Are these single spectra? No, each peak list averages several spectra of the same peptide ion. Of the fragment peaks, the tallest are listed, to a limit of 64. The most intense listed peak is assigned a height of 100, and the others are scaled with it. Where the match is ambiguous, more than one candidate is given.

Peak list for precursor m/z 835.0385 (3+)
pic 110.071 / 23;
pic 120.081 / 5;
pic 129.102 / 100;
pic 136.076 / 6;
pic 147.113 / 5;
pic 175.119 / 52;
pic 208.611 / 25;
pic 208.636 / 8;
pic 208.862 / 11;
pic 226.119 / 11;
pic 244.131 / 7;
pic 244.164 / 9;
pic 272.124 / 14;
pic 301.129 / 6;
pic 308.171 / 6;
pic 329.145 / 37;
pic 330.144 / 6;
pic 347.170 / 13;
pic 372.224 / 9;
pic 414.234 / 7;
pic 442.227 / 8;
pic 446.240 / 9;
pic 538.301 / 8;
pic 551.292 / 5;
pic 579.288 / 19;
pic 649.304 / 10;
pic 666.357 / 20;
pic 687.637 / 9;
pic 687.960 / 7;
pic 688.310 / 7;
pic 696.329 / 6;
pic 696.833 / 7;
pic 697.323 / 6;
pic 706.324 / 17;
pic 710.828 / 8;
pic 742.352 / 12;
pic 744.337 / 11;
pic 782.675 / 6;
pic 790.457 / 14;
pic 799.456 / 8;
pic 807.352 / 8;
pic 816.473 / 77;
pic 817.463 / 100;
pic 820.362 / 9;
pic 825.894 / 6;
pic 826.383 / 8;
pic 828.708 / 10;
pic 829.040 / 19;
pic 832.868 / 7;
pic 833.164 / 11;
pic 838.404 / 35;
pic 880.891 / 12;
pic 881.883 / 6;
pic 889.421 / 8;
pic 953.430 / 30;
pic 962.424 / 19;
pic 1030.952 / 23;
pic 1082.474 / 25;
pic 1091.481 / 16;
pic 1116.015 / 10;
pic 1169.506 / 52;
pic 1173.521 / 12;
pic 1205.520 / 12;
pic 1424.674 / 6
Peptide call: [+58.0055]-VDGLHYFSDNKSEDGDQTYVR
Estimated confidence: firm, 99%
Close rivals: none close
Monoisotopic mass: 2502.0935 Da
Share of listed intensity explained: 38%
Residues whose order the peaks leave open: G3-L4, S8-D9, G15-D16, T18-V20
Peaks accounted for: {"175.119": "y1", "538.301": "y4", "666.357": "y5", "838.404": "y7", "953.430": "y8", "1082.474": "y9", "1169.506": "y10", "649.304": "y11^2+", "706.324": "y12^2+", "807.352": "y14^2+", "880.891": "y15^2+", "962.424": "y16^2+", "1030.952": "y17^2+", "1116.015": "y19^2+", "744.337": "y19^3+", "1173.521": "y20^2+", "782.675": "y20^3+", "697.323": "y12-18^2+", "829.040": "precursor-18^3+", "308.171": "internal GLH", "110.071": "Imm-H", "120.081": "Imm-F", "136.076": "Imm-Y"}

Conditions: Taxonomy: Escherichia coli. Method used for fragmentation: HCD.